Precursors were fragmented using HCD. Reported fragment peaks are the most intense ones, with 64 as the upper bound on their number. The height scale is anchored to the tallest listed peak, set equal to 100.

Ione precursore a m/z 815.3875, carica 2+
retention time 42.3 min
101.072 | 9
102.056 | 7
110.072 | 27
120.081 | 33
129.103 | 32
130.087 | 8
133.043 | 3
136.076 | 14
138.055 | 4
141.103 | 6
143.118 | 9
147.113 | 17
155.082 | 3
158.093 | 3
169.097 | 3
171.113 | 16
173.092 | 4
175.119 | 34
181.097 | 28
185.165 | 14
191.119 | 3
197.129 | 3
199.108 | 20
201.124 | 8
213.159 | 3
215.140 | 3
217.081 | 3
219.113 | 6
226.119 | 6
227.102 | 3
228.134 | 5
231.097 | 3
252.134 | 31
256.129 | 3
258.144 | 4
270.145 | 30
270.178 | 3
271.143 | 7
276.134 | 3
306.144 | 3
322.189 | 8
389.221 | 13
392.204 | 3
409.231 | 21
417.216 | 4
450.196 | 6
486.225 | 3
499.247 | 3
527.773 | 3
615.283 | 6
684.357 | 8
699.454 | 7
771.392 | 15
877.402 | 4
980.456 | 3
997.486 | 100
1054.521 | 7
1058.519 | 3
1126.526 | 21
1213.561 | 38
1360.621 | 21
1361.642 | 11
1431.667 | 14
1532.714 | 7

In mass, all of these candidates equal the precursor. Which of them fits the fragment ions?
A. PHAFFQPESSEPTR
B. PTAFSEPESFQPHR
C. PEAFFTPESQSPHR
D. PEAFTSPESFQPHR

Final answer: B, PTAFSEPESFQPHR. The counts of b and y ions that match are 2 for A, 14 for B, 4 for C and 8 for D.

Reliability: near certain
Peak identities:
101.07 → imm Q
102.06 → imm E
110.07 → imm H
120.08 → imm F
155.08 → int. TA-18
158.09 → y1-17
171.11 → a2
173.09 → int. TA
175.12 → y1
181.10 → b2-18
191.12 → int. AF-28
199.11 → b2
217.08 → int. SE
219.11 → int. AF
226.12 → int. QP
227.10 → int. EP
252.13 → b3-18
270.15 → b3
276.13 → int. FQ
306.14 → int. AFS
389.22 → a4
392.20 → y3-17
409.23 → y3
417.22 → b4
499.25 → y8^2
615.28 → b6-18
684.36 → y5
771.39 → y6
980.46 → y8-17
997.49 → y8
1126.53 → y9
1213.56 → y10
1360.62 → y11
1431.67 → y12
1532.71 → y13